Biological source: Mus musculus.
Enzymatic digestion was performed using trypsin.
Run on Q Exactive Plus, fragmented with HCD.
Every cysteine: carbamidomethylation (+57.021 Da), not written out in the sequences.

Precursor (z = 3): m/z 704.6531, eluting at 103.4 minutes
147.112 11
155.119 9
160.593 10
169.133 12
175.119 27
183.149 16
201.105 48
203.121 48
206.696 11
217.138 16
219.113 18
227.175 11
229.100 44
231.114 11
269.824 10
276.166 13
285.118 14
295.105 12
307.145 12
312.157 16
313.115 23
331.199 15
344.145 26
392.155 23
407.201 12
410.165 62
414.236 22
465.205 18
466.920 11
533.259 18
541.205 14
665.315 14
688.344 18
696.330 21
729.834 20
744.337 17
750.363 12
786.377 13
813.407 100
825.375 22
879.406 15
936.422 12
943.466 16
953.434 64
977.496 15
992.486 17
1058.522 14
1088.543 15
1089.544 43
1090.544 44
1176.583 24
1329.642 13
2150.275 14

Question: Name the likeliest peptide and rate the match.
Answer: (pyro)-QGGSPMIEGVDDAKEMAHTR [near certain]

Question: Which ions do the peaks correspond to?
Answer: 175.119: y1, 276.166: y2, 285.118: a4, 295.105: b4-H2O, 313.115: b4, 392.155: b5-H2O, 410.165: b5, 541.205: b6, 665.315: y12++, 729.834: y13++, 744.337: y6, 786.377: y14++, 943.466: y8

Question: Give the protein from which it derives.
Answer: Unconventional myosin-Va (Myo5a, Q99104), residues 290 to 309.

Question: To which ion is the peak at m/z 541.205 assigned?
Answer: Identity of m/z 541.205: b6 - the first 6 residues (QGGSPM), charge 1+.

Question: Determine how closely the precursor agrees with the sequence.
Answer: Referenced to the computed m/z of 704.6543, the error is -1.8 ppm.

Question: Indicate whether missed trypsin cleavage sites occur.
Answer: The enzyme failed to cut after K14, giving a count of 1.